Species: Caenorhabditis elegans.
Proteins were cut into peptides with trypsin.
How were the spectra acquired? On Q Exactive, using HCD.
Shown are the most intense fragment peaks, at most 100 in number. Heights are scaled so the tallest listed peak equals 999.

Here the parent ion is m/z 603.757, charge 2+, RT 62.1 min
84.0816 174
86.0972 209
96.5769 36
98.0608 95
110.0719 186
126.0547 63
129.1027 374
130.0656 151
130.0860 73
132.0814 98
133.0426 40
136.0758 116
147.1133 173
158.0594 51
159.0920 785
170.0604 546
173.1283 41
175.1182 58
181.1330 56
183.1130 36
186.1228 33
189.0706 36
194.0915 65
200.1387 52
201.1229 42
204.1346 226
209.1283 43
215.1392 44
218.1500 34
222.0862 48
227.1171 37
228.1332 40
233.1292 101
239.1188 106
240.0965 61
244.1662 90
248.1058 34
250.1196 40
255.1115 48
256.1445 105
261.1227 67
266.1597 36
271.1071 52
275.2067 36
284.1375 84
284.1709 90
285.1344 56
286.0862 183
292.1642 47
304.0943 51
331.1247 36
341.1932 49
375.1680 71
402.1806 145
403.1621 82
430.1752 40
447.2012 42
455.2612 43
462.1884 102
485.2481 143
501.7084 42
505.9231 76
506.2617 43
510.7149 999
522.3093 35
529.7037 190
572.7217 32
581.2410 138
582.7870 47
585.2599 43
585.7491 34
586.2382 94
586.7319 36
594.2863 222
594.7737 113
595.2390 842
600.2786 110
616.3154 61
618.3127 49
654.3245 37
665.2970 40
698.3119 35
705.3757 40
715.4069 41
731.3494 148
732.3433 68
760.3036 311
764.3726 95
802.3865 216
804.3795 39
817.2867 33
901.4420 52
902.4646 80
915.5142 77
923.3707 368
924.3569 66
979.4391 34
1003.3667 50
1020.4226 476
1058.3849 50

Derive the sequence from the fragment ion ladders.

The precursor ion at m/z 603.757 carries charge 2+, so its neutral mass is 1205.499 Da.

y ions: C-terminus first, starting mass water plus a proton (19.018):
y1 147.1133: +128.0955 = K
y2 204.1346: +57.0213 = G
y3 341.1932: +137.0586 = H
y5 485.2481: +144.0549 = a gap that fits G + S (order open)
y6 600.2786: +115.0305 = D
y7 760.3036: +160.0250 = C(+57.02)
y8 923.3707: +163.0671 = Y
y9 1020.4226: +97.0519 = P
End of the y ladder to MH+: 186.08 = W

b series (read from the N-terminus; start 1.007, a proton):
b2 284.1375: +283.1302 = a gap that fits P + W (order open)
b3 447.2012: +163.0637 = Y
b 1003.3667: +556.1655 = a stretch that the mass alone does not identify
Subtracting water and the last b ion from MH+: 185.13 = a gap that fits G + K (order open)

The steps fix WPYC[+57.0215]D<gap 144.0549>HGK, where a mass stands for residues that they leave open.

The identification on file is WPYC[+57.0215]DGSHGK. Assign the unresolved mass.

144.0549 = GS (calculated 144.053)
Whole peptide: calculated 1205.492 Da, measured 1205.499.

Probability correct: 0.99
Fragment matches: 147.1133 (y1 +K), 204.1346 (y2 +G), 341.1932 (y3 +H), 485.2481 (y5 +GS), 600.2786 (y6 +D), 760.3036 (y7 +C[+57.0215]), 923.3707 (y8 +Y), 462.1884 (y8^2+), 1020.4226 (y9 +P), 510.7149 (y9^2+), 284.1375 (b2 +WP), 447.2012 (b3 +Y), 1003.3667 (b8), 129.1027 (y1-18), 130.0860 (y1-17), 186.1228 (y2-18), 501.7084 (y9-18^2+), 256.1445 (a2), 595.2390 (precursor-17^2+), 233.1292 (int(PY-28)), 261.1227 (int(PY)), 84.0816 (imm K-17), 110.0719 (imm H), 133.0426 (imm C(cam)), 136.0758 (imm Y), 159.0920 (imm W)